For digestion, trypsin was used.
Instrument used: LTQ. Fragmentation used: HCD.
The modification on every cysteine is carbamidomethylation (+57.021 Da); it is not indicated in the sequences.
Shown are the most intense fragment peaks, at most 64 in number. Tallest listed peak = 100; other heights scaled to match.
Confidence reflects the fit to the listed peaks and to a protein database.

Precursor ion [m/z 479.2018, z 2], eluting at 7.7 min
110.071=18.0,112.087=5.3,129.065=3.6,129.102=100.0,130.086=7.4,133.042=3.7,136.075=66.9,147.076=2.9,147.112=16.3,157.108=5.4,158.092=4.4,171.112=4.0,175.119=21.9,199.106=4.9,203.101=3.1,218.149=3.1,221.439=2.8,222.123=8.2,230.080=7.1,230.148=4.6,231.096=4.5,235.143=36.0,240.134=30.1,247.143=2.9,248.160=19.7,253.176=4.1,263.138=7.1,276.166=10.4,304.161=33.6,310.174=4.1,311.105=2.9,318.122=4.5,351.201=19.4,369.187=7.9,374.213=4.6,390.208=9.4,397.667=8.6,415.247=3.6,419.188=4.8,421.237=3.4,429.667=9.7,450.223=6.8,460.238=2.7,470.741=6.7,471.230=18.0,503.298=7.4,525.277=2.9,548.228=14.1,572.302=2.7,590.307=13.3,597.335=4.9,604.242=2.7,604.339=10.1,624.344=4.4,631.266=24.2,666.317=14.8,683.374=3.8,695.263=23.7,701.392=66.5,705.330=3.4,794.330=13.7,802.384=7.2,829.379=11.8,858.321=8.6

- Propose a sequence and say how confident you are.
  VYM[+15.9949]EDER
ID confidence: firm

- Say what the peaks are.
  112.09: immonium R-NH3
136.08: immonium Y
157.11: y1-H2O
158.09: y1-NH3
175.12: y1
235.14: a2
263.14: b2
304.16: y2
397.67: y6-CH4SO²⁺
419.19: y3
429.67: y6²⁺
548.23: y4
631.27: y5-CH4SO
695.26: y5
794.33: y6-CH4SO
858.32: y6

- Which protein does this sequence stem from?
  Serine/arginine-rich splicing factor RS40 (RS40, P92965), residues 40 to 46; number of other genes with the same peptide: 6.

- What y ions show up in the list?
  y1, y2, y3, y4, y5 and y6.